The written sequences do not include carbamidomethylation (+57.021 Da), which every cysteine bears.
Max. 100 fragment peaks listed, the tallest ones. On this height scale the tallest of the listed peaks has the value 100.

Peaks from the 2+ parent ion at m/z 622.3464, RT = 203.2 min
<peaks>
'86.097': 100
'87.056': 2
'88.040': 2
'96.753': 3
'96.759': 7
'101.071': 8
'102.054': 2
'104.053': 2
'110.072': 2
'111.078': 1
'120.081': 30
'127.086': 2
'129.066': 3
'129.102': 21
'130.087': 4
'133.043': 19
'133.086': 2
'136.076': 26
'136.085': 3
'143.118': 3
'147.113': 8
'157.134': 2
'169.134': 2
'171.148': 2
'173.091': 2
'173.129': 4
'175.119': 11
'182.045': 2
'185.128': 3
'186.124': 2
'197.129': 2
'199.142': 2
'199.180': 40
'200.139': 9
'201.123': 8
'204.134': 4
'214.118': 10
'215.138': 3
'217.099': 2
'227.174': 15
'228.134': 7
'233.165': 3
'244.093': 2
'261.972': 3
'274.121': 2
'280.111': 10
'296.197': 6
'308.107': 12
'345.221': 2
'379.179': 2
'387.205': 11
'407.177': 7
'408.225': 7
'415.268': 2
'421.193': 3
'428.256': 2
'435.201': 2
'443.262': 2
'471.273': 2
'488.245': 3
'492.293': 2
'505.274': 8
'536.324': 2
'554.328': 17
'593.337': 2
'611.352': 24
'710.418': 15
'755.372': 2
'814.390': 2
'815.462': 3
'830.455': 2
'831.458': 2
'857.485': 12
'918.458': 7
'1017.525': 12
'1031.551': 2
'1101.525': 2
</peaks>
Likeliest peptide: IICFVGPPGVGK, 70%; or ILCFVGPPGVGK, 30%
Measured neutral mass: 1242.678 Da
Matched peaks for the leading candidate: immonium L/I (86.097), immonium F (120.081), y1-H2O (129.102), y1-NH3 (130.087), immonium C(cam) (133.043), y1 (147.113), y2-H2O (186.124), a2 (199.180), y2 (204.134), internal GVG (214.118), b2 (227.174), internal IC (274.121), internal CF-CO (280.111), internal CF (308.107), b3 (387.205), internal CFV (407.177), internal PPGVG (408.225), internal ICF (421.193), y6 (554.328), y7 (611.352), y8 (710.418), y9 (857.485), y10 (1017.525)

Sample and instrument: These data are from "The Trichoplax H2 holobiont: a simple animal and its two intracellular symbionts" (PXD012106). The material is from Trichoplax sp. H2. Experimental condition: material: whole animals. Cleavage enzyme: trypsin. Mass spectrometer: Q Exactive. Fragmentation method: HCD.